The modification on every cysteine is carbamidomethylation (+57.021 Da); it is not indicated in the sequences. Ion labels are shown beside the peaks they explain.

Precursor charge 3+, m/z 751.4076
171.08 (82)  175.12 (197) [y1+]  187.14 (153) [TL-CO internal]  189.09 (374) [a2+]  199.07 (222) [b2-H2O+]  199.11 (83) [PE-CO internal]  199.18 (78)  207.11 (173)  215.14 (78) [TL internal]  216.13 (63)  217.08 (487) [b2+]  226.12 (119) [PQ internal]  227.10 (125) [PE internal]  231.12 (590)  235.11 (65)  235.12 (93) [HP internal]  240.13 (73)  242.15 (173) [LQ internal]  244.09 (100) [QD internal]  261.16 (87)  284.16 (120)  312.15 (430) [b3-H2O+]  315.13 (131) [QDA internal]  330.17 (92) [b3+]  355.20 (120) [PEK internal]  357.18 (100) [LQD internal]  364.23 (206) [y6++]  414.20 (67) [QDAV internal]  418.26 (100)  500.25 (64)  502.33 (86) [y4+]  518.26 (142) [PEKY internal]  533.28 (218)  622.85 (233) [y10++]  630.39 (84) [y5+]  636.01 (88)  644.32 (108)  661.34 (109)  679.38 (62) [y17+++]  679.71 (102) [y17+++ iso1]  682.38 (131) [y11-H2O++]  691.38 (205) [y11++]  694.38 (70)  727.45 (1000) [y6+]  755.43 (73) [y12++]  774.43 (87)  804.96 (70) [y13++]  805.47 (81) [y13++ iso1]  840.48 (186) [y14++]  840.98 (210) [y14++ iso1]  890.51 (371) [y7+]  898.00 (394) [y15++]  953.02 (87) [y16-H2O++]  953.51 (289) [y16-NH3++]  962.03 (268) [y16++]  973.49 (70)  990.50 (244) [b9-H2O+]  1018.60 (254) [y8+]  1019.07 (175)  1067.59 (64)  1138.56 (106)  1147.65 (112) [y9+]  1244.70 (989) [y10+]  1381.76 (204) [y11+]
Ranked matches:
1. DTLQDAVKHPEKYPQLTIR [confident, 99%]
Modified residues: none
Molecular formula: C100H162N28O31
Calculated monoisotopic mass: 2251.1961 Da
Share of listed intensity explained: 78%
Bond coverage: 15 of 18
Order not fixed by the main ion series: D1-T2, L16-I18

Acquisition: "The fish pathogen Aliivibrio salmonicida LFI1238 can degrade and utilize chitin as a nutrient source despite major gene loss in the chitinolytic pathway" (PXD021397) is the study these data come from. Organism(s): Aliivibrio salmonicida LFI1238. Conditions of this sample: strain: LFI1238; medium: minimal medium with 1% beta-chitin as sole carbon source; time: mid-exponential phase. The proteins were cleaved with trypsin. The mass spectrometer used was Q Exactive, with HCD as the fragmentation method.